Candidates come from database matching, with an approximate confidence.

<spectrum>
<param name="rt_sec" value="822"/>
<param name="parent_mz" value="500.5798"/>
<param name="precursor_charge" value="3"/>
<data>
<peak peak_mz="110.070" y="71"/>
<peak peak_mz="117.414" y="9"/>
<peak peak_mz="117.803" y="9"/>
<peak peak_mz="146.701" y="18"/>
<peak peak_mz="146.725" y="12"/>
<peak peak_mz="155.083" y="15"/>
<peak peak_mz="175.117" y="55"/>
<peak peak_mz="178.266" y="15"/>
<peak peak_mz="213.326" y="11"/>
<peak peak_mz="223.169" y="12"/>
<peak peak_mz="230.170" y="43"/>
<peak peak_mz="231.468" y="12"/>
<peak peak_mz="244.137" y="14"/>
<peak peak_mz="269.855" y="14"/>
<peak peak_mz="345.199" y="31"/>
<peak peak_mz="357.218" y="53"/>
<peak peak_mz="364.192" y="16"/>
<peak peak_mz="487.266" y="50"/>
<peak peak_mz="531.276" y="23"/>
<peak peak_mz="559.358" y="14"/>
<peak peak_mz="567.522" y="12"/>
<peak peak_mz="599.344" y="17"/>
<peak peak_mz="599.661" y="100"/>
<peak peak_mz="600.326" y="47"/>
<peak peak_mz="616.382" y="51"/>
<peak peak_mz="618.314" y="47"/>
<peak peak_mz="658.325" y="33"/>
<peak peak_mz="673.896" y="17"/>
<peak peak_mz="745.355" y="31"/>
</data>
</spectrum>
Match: [TMT6plex]-DWSHSGNPGASR (99%)
Mods: a TMT 6/10/11-plex tag on the N-terminus
Molecular formula: C60[13C]4H95N20[15N]O21
Calculated mass: 1498.7116 Da
Precursor mass error: +4.0 ppm
Matched intensity: 48%
Bond coverage: 7 of 11
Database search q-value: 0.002
From protein: Non-structural maintenance of chromosomes element 3 homolog (NSMCE3, Q96MG7)
Species: Homo sapiens
Measured neutral mass: 1498.718 Da
Order taken from the database: G6-N7, P8-S11
Fragment matches: 110.070 [immonium H] | 155.083 [internal-PG] | 175.117 [y1] | 230.170 [whole tag] | 244.137 [y5 2+] | 345.199 [b1] | 487.266 [y5] | 531.276 [b2] | 618.314 [b3] | 658.325 [y7] | 745.355 [y8]

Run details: The study's record names Homo sapiens and Rattus norvegicus. enzyme=Arg-C. MS2 spectra: HCD, acquired on Orbitrap Fusion Lumos.